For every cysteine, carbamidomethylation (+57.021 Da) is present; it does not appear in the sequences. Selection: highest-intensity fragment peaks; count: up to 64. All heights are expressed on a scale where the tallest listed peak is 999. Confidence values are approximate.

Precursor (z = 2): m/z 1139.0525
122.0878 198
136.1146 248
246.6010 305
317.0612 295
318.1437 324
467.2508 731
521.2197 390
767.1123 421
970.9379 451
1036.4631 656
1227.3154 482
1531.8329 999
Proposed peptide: (pyro)-QLLELMEGNVEFVASLGSDDK
Assignment confidence: low
Observed mass: 2276.090 Da
Peak labels: 467.2508 (b4), 521.2197 (y5)

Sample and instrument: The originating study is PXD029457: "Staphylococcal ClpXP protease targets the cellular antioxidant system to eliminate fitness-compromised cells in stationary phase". Source organism: Staphylococcus aureus. Enzyme: trypsin. Instrument: Orbitrap Fusion Lumos.